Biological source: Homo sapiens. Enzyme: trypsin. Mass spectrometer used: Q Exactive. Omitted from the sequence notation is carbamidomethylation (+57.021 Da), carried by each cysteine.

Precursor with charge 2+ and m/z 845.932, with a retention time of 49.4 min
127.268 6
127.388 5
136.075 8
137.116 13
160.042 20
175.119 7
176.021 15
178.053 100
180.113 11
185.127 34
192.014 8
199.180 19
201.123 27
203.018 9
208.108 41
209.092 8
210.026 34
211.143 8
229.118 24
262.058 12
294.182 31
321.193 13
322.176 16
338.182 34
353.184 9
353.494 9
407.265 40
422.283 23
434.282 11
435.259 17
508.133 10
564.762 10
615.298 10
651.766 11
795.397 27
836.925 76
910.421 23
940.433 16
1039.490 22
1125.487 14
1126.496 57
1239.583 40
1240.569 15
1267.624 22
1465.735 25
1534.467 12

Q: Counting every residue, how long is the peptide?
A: It contains 14 residues.

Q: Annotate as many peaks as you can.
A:
- y1+, 185.127
- internal LS, 201.123
- b2-H2O+, 208.108
- b2-NH3+, 209.092
- internal PL, 211.143
- b3-H2O+, 321.193
- b3-NH3+, 322.176
- y3+, 422.283
- b4-NH3+, 435.259
- y6+, 795.397
- p-H2O++, 836.925
- y7+, 910.421
- y9+, 1126.496
- y10+, 1239.583
- y12+, 1465.735

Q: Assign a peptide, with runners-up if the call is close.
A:
1. QPLLLSEDEEDTK(+8.01)R(+10.01) (confident, 99%)